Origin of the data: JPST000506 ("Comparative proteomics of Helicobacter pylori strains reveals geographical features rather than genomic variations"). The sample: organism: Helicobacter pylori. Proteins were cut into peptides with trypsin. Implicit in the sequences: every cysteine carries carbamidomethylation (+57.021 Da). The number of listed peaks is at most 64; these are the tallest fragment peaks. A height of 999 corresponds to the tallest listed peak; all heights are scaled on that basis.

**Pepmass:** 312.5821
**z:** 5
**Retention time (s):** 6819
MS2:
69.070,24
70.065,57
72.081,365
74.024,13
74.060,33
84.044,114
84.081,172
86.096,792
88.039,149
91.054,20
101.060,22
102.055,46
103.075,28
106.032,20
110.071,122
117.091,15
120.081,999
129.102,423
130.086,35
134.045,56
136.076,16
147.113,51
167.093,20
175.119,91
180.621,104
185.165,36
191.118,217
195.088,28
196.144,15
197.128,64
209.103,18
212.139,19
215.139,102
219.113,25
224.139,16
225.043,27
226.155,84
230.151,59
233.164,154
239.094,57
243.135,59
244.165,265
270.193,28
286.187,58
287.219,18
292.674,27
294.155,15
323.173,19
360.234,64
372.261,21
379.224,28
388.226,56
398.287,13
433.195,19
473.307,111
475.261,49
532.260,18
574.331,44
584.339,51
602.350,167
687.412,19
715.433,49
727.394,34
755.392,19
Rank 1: QLVTHGHVLVDGKR
Reliability: good
PTMs: none | Formula: C68H115N23O19 | Monoisotopic mass: 1557.8740 Da | Precursor error: +0.1 ppm | Share of listed intensity explained: 38%
Fragment annotation:
m/z 72.081: V immonium
m/z 74.060: T immonium
m/z 84.044: Q-NH3 immonium
m/z 84.081: K-NH3 immonium
m/z 86.096: L/I immonium
m/z 88.039: D immonium
m/z 110.071: H immonium
m/z 175.119: y1
m/z 180.621: y3²⁺
m/z 224.139: b2-H2O
m/z 286.187: y2-NH3
m/z 294.155: GHV internal
m/z 360.234: y3
m/z 433.195: THGH internal
m/z 475.261: y4
m/z 574.331: y5
m/z 687.412: y6
m/z 755.392: b7-H2O